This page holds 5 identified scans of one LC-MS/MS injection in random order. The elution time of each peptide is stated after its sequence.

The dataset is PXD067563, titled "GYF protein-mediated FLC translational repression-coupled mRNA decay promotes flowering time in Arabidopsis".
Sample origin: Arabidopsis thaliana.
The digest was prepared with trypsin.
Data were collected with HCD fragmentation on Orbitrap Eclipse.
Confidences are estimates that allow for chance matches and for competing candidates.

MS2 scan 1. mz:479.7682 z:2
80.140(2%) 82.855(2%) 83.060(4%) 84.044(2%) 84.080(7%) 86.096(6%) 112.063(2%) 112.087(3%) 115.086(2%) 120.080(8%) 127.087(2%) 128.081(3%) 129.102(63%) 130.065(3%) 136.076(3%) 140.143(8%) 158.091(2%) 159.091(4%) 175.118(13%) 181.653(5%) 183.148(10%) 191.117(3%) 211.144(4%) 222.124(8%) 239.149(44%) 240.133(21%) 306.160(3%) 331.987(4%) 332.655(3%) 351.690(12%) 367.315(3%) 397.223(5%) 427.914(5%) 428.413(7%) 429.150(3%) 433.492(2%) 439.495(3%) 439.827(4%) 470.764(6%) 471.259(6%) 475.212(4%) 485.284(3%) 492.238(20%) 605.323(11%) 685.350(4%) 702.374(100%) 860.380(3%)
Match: QKPIWMR, 98%
Peaks accounted for: 175.118 -> y1, 306.160 -> y2, 492.238 -> y3, 605.323 -> y4, 702.374 -> y5, 351.690 -> y5 2+, 158.091 -> y1-NH3, 475.212 -> y3-NH3, 685.350 -> y5-NH3, 239.149 -> b2-H2O, 240.133 -> b2-NH3, 470.764 -> p-H2O 2+, 471.259 -> p-NH3 2+, 183.148 -> PI-CO internal, 211.144 -> PI internal, 397.223 -> PIW internal, 84.044 -> immonium Q-NH3, 84.080 -> immonium K-NH3, 86.096 -> immonium L/I, 112.087 -> immonium R-NH3, 159.091 -> immonium W
RT: 29.2 min

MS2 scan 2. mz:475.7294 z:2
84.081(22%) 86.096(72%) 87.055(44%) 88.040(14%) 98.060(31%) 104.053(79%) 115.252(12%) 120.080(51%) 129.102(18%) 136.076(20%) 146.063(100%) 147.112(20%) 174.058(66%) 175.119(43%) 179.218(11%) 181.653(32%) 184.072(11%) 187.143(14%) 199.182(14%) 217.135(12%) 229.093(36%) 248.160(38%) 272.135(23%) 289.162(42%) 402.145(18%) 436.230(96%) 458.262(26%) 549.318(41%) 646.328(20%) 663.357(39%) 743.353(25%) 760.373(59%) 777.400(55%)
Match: (ac)-MNNLFNR, 99%
Peaks accounted for: 175.119 -> y1, 289.162 -> y2, 436.230 -> y3, 549.318 -> y4, 663.357 -> y5, 777.400 -> y6, 174.058 -> b1, 402.145 -> b3, 272.135 -> y2-NH3, 646.328 -> y5-NH3, 760.373 -> y6-NH3, 146.063 -> a1, 229.093 -> NN internal, 86.096 -> immonium L/I, 87.055 -> immonium N, 104.053 -> immonium M, 120.080 -> immonium F
RT: 56.2 min

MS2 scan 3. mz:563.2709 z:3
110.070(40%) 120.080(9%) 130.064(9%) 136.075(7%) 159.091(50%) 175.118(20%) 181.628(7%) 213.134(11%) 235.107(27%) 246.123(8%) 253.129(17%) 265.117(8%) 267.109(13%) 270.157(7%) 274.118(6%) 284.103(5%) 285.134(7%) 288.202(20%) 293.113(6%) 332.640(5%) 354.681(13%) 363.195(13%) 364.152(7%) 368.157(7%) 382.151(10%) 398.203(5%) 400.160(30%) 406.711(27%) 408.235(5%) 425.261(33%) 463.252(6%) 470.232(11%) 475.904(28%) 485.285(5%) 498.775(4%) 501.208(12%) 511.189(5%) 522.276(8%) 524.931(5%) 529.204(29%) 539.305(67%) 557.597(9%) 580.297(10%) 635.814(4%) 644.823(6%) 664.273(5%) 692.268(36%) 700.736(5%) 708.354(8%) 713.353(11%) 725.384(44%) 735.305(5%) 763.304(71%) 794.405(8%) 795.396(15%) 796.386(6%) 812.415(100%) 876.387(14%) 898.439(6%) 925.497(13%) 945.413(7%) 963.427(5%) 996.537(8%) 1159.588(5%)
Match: DFHEYAISWNHLR, 99%
Peaks accounted for: 175.118 -> y1, 288.202 -> y2, 425.261 -> y3, 213.134 -> y3 2+, 539.305 -> y4, 270.157 -> y4 2+, 725.384 -> y5, 363.195 -> y5 2+, 812.415 -> y6, 406.711 -> y6 2+, 925.497 -> y7, 463.252 -> y7 2+, 996.537 -> y8, 498.775 -> y8 2+, 1159.588 -> y9, 580.297 -> y9 2+, 644.823 -> y10 2+, 713.353 -> y11 2+, 475.904 -> y11 3+, 524.931 -> y12 3+, 400.160 -> b3, 529.204 -> b4, 692.268 -> b5, 763.304 -> b6, 382.151 -> b6 2+, 876.387 -> b7, 963.427 -> b8, 408.235 -> y3-NH3, 522.276 -> y4-NH3, 708.354 -> y5-NH3, 354.681 -> y5-NH3 2+, 794.405 -> y6-H2O, 795.396 -> y6-NH3, 398.203 -> y6-NH3 2+, 635.814 -> y10-H2O 2+, 511.189 -> b4-H2O, 945.413 -> b8-H2O, 235.107 -> a2, 501.208 -> a4, 664.273 -> a5, 735.305 -> a6, 557.597 -> p-NH3 3+, 246.123 -> SW-CO internal, 265.117 -> EY-CO internal, 267.109 -> HE internal, 274.118 -> SW internal, 285.134 -> FH internal, 293.113 -> EY internal, 364.152 -> EYA internal, 110.070 -> immonium H, 120.080 -> immonium F, 136.075 -> immonium Y, 159.091 -> immonium W
RT: 51.5 min

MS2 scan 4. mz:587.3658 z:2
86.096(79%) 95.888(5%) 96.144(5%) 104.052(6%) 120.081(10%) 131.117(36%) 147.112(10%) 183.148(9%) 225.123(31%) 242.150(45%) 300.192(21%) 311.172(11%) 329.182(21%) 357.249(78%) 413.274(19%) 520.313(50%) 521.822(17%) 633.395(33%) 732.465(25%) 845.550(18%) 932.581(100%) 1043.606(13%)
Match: IQSLVIYPIK, 99%
Peaks accounted for: 147.112 -> y1, 357.249 -> y3, 520.313 -> y4, 633.395 -> y5, 732.465 -> y6, 845.550 -> y7, 932.581 -> y8, 242.150 -> b2, 329.182 -> b3, 1043.606 -> y9-NH3, 521.822 -> y9-H2O 2+, 225.123 -> b2-NH3, 311.172 -> b3-H2O, 300.192 -> SLV internal, 413.274 -> SLVI internal, 86.096 -> immonium L/I
RT: 56.5 min

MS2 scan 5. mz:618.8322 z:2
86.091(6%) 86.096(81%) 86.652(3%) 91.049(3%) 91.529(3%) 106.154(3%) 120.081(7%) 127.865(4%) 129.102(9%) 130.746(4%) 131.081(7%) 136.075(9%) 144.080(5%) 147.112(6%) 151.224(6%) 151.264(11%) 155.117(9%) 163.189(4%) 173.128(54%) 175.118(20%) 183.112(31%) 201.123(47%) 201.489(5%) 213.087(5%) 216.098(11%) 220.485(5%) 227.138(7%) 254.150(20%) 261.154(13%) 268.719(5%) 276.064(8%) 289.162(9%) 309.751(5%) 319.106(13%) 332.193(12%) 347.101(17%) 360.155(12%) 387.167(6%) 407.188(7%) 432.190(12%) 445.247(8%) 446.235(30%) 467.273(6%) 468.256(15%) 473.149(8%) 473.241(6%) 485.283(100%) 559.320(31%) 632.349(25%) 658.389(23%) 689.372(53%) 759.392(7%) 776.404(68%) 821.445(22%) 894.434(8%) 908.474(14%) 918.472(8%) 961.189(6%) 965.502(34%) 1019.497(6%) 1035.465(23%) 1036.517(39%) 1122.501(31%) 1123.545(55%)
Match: ISAGSYVLNANK, 99%
Peaks accounted for: 147.112 -> y1, 261.154 -> y2, 332.193 -> y3, 446.235 -> y4, 559.320 -> y5, 658.389 -> y6, 821.445 -> y7, 908.474 -> y8, 965.502 -> y9, 201.123 -> b2, 129.102 -> y1-H2O, 1019.497 -> y10-NH3, 183.112 -> b2-H2O, 254.150 -> b3-H2O, 173.128 -> a2, 216.098 -> SAG internal, 407.188 -> GSYV internal, 86.096 -> immonium L/I, 136.075 -> immonium Y
RT: 35.2 min